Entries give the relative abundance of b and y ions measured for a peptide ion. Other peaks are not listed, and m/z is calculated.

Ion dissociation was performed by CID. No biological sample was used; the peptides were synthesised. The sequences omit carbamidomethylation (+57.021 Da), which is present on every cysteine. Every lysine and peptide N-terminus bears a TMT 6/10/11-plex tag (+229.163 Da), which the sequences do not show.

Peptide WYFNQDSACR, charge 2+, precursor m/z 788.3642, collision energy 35
1401.609 7 <b9>
1241.579 7 <b8>
1170.542 6 <b7>
1160.479 37 <y9>
1083.510 100 <b6>
997.416 22 <y8>
968.483 9 <b5>
850.347 12 <y7>
840.424 11 <b4>
736.304 5 <y6>
726.381 14 <b3>
608.246 5 <y5>
580.743 6 <y9^2>
579.313 20 <b2>
493.219 96 <y4>
416.250 23 <b1>
406.187 2 <y3>
335.150 2 <y2>

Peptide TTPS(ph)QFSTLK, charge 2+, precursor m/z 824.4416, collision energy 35
1317.665 7 <y9>
1272.607 14 <b9>
1216.618 95 <y8>
1159.523 11 <b8>
1119.565 60 <y7>
1058.476 7 <b7>
971.444 18 <b6>
952.567 60 <y6>
696.317 11 <b4>
677.440 53 <y4>
659.336 20 <y9^2>
608.812 19 <y8^2>
590.407 31 <y3>
560.286 10 <y7^2>
529.318 3 <b3>
489.360 25 <y2>
432.266 100 <b2>
412.758 4 <y5^2>
376.276 85 <y1>
331.218 30 <b1>

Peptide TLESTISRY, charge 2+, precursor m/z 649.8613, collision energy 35
968.505 29 <y8>
961.540 16 <b7>
874.508 29 <b6>
855.421 18 <y7>
761.424 29 <b5>
726.378 55 <y6>
660.377 8 <b4>
639.346 5 <y5>
573.345 58 <b3>
559.324 100 <b8^2>
538.298 5 <y4>
444.302 16 <b2>
425.214 5 <y3>
363.693 5 <y6^2>
331.218 16 <b1>

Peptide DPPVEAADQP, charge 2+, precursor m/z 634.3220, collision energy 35
1152.573 45 <b9>
1024.515 32 <b8>
923.447 5 <y9>
909.488 64 <b7>
838.451 73 <b6>
767.414 100 <b5>
638.371 55 <b4>
539.303 9 <b3>
501.230 9 <y5>
359.156 9 <y3>
345.197 36 <b1>
244.129 23 <y2>